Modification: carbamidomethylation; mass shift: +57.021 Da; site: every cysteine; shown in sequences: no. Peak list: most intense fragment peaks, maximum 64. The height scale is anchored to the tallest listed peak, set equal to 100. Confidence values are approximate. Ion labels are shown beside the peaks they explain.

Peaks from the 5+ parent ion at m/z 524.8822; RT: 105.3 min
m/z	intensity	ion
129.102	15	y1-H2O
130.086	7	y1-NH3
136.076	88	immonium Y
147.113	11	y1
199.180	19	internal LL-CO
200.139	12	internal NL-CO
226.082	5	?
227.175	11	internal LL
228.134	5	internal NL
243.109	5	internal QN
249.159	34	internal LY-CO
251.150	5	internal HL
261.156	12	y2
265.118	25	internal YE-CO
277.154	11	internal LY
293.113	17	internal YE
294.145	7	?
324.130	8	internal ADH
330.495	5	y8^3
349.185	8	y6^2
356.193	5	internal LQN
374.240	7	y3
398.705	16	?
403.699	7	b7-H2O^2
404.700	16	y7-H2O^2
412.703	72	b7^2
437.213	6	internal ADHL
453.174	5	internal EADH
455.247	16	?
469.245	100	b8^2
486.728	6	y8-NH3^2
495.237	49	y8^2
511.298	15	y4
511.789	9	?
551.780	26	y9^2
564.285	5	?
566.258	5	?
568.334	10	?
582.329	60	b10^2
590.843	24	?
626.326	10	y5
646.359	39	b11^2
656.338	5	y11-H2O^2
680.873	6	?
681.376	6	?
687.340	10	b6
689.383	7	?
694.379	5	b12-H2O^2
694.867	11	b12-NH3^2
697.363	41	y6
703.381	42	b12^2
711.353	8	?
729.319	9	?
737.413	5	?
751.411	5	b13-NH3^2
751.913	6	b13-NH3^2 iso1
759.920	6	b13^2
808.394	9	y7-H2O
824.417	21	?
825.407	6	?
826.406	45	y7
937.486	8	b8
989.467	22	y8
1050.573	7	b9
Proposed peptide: QRVDSTHLLLQNLLYEADHLNK 0.99
Modifications: none | Molecular formula: C115H186N34O36 | Monoisotopic mass: 2619.3769 Da | Precursor error: -0.9 ppm | Matched intensity: 85% | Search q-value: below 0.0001 | Measured neutral mass: 2619.375 Da | Stretches of unproven order: Q1-T6

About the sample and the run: Sample from Trichoplusia ni. Recorded for this sample: strain: High Five cells; material: purified recombinant human UBR4/KCMF1/CALM1 complex with copurified insect proteins; extract: HisTrap affinity and size-exclusion purification. Peptides were produced with trypsin as the protease. Instrument: Orbitrap Exploris 480, HCD.